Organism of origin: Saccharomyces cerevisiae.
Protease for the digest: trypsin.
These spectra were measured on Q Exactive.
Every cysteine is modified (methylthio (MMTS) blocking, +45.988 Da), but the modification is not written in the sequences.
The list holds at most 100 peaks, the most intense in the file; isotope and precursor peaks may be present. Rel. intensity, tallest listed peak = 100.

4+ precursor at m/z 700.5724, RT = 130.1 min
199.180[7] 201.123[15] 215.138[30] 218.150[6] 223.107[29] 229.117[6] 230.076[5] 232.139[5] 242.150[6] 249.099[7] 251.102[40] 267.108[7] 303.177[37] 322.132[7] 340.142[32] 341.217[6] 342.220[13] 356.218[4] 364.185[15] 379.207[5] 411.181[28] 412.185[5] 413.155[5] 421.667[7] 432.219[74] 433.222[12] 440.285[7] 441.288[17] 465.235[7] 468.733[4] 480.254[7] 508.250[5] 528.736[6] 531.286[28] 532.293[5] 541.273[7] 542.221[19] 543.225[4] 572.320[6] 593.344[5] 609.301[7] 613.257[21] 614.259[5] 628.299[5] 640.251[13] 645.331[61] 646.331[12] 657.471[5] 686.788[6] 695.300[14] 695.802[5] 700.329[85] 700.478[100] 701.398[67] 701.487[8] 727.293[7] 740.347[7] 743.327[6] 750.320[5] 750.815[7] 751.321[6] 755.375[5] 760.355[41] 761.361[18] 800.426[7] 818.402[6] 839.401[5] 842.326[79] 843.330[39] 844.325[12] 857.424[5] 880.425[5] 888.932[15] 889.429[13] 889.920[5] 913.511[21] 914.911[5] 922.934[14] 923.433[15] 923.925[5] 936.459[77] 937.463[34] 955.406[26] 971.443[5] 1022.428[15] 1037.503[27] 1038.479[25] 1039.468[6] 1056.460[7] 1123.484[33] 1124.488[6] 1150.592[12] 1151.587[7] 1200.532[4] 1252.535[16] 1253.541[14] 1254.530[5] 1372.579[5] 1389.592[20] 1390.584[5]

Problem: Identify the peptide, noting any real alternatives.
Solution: AMHAMANDLTIIQHETCLDNVEQR - 0.99

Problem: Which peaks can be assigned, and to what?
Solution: 201.123 (internal DL-CO), 215.138 (internal LT), 229.117 (internal DL), 230.076 (internal ND), 242.150 (internal IQ), 249.099 (internal HE-H2O), 267.108 (internal HE), 303.177 (y(2)), 322.132 (b(3)-H2O), 340.142 (b(3)), 379.207 (internal IQH), 411.181 (b(4)), 412.185 (b(4) isotope), 413.155 (b(8)-NH3²⁺), 421.667 (b(8)²⁺), 432.219 (y(3)), 433.222 (y(3) isotope), 508.250 (internal IQHE), 528.736 (b(10)²⁺), 531.286 (y(4)), 532.293 (y(4) isotope), 542.221 (b(5)), 543.225 (b(5) isotope), 613.257 (b(6)), 614.259 (b(6) isotope), 628.299 (y(5)-NH3), 645.331 (y(5)), 646.331 (y(5) isotope), 686.788 (y(11)-NH3²⁺), 695.300 (y(11)²⁺), 695.802 (y(11)²⁺ isotope), 727.293 (b(7)), 743.327 (y(6)-NH3), 750.320 (y(12)-H2O²⁺), 750.815 (y(12)-NH3²⁺), 751.321 (y(12)-NH3²⁺ isotope), 760.355 (y(6)), 761.361 (y(6) isotope), 842.326 (b(8)), 843.330 (b(8) isotope), 844.325 (b(8) 2nd isotope), 880.425 (b(16)-H2O²⁺), 922.934 (y(15)²⁺), 923.433 (y(15)²⁺ isotope), 955.406 (b(9)), 1022.428 (y(8)), 1056.460 (b(10)), 1123.484 (y(9)), 1124.488 (y(9) isotope), 1252.535 (y(10)), 1253.541 (y(10) isotope), 1389.592 (y(11)), 1390.584 (y(11) isotope)

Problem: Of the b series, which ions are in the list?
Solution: b3, b4, b5, b6, b7, b8, b9 and b10.

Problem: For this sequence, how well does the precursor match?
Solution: The m/z calculates to 700.5725, so the error is -0.1 ppm.